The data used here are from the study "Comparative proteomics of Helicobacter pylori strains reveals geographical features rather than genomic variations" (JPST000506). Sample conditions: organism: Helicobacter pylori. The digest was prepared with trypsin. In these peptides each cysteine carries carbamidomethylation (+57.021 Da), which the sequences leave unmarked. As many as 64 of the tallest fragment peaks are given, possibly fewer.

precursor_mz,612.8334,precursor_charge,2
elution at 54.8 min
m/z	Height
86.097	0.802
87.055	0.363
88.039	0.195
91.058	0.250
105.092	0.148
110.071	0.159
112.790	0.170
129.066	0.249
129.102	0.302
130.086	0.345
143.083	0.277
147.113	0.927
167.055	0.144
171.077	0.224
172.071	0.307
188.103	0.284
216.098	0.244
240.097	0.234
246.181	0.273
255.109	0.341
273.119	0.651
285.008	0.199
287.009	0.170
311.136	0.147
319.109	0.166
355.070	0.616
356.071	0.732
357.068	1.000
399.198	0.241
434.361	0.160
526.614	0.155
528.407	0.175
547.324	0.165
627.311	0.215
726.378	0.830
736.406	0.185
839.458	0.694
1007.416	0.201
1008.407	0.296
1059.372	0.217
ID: GNTLIVVEHDK (prob. 99%)
Modified residues: none; Calculated monoisotopic mass: 1223.6510 Da; Backbone bonds with an ion: 7 of 10; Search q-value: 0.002; Organism: Helicobacter pylori; Observed mass: 1223.652 Da
Peak identities: 147.11 y1 | 399.20 y3 | 627.31 y5 | 726.38 y6 | 839.46 y7 | 172.07 b2 | 273.12 b3 | 129.10 y1-H2O | 130.09 y1-NH3 | 255.11 b3-H2O | 188.10 NT-CO internal | 216.10 NT internal | 86.10 immonium L/I | 87.06 immonium N | 88.04 immonium D | 110.07 immonium H